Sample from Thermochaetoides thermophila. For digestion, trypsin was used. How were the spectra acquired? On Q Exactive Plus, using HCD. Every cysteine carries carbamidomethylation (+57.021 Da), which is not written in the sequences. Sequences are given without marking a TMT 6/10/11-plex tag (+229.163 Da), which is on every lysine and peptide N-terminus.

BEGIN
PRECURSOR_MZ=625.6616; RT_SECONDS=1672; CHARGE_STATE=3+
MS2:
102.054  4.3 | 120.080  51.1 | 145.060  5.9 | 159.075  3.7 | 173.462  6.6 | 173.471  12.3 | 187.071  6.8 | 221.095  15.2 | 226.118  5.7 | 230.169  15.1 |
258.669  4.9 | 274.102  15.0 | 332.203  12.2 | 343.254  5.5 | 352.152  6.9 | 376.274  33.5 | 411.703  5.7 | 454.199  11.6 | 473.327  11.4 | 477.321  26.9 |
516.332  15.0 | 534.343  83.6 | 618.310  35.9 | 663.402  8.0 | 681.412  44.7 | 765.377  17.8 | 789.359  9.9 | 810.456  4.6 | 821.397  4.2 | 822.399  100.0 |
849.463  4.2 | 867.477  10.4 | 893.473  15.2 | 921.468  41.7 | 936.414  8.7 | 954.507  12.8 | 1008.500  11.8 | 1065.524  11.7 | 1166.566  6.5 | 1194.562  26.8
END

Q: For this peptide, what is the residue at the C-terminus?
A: K, lysine.

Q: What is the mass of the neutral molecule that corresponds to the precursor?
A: The expression (m/z − 1.00728) × 3 evaluates to 1873.963 Da.

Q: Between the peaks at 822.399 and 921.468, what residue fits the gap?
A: A gap of 99.069 fits valine (V), residue mass 99.068.

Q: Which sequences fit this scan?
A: LCDFGVSGEFGTK
Estimated probability: 99%
Not ruled out: none

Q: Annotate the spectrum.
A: y1 = 376.27, y2 = 477.32, y3 = 534.34, y4 = 681.41, y5 = 810.46, y6 = 867.48, y7 = 954.51, b1 = 343.25, b3 = 618.31, b4 = 765.38, b5 = 822.40, b6 = 921.47, b7 = 1008.50, b8 = 1065.52, b9 = 1194.56, y3-18 = 516.33, y3-18^2+ = 258.67, y4-18 = 663.40, y4-18^2+ = 332.20, y6-18 = 849.46, a6 = 893.47, a9 = 1166.57, internal SG = 145.06, internal GT = 159.08, internal GE = 187.07, internal SGE = 274.10, imm(E) = 102.05, imm(F) = 120.08, tag ion = 230.17

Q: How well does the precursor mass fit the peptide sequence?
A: With a calculated m/z of 625.6623, the error comes to -1.1 ppm.